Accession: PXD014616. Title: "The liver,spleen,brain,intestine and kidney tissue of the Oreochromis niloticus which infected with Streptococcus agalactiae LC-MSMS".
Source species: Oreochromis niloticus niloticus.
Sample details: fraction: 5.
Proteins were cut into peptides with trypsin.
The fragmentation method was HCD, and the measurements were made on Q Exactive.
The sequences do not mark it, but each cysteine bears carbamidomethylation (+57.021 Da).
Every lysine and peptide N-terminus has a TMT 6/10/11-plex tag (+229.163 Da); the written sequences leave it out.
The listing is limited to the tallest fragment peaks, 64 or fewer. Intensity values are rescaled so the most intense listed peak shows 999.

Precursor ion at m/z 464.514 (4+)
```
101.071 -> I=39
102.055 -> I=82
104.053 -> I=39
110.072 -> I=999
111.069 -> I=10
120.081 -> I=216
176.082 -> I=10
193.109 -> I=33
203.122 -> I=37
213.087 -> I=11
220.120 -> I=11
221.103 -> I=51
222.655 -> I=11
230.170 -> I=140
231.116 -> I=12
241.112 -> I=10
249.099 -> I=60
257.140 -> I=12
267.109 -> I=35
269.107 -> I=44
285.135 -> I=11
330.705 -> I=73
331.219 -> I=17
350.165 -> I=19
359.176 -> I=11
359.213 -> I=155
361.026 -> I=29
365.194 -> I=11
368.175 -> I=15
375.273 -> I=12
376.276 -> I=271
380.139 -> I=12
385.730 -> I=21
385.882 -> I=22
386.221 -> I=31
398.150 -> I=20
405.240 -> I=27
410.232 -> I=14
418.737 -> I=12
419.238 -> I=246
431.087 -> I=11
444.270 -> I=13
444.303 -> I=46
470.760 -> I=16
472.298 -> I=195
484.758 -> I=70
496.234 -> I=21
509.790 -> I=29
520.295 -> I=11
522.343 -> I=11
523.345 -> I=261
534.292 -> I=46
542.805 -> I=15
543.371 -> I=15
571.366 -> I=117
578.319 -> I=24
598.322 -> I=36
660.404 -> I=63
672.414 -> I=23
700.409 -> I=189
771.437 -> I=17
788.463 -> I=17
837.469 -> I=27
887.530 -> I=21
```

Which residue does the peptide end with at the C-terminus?
Residue: lysine (K).

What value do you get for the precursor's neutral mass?
First m/z − 1.00728, then × 4: 1854.027 Da.

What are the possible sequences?
EIVEHMVQHFK
Confidence: 0.99
Other contenders: none

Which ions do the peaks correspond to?
immonium Q: 101.071
immonium E: 102.055
immonium M: 104.053
immonium H: 110.072
immonium F: 120.081
internal-MV-CO: 203.122
tag ion: 230.170
internal-MV: 231.116
internal-HM-CO: 241.112
internal-EH-H2O: 249.099
internal-HF-CO: 257.140
internal-EH: 267.109
internal-HM: 269.107
internal-HF: 285.135
y3^2: 330.705
a1: 331.219
internal-MVQ: 359.176
b1: 359.213
internal-VQH: 365.194
internal-HMV: 368.175
y1: 376.276
internal-EHM-H2O: 380.139
y7^3: 385.882
y4-NH3^2: 386.221
internal-EHM: 398.150
b5-H2O^2: 410.232
b5^2: 419.238
y5^2: 444.270
a2: 444.303
b2: 472.298
b6^2: 484.758
internal-HMVQ: 496.234
y6^2: 509.790
y2: 523.345
b7^2: 534.292
a3: 543.371
b3: 571.366
y7^2: 578.319
b8^2: 598.322
y3: 660.404
a4: 672.414
b4: 700.409
y4-NH3: 771.437
y4: 788.463
b5: 837.469
y5: 887.530

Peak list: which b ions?
b1, b2, b3, b4, b5, b6, b7 and b8.